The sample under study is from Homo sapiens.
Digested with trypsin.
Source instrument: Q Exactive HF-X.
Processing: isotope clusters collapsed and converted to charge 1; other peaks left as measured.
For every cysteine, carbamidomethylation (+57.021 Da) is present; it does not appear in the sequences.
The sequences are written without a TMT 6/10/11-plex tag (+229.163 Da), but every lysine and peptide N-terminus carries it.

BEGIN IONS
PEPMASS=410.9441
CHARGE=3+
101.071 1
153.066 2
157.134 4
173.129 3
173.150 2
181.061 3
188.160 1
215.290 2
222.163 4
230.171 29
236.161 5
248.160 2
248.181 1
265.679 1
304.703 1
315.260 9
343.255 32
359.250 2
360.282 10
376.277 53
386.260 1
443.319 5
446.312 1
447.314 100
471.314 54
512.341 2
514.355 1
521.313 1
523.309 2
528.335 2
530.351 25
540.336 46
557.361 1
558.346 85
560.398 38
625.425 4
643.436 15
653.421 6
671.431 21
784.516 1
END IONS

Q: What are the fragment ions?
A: y1 at 376.277, y2 at 447.314, y3 at 560.398, b1 at 343.255, b2 at 471.314, b3 at 558.346, b4 at 671.431, b5 at 784.516, y1-NH3 at 359.250, b3-H2O at 540.336, b4-H2O at 653.421, a1 at 315.260, a2 at 443.319, a3 at 530.351, a4 at 643.436, Imm-Q at 101.071, whole tag at 230.171

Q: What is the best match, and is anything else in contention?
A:
  LQSLLAK (near certain)

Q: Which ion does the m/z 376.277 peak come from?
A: Identity of m/z 376.277: y1 - the last residue (K), charge 1+.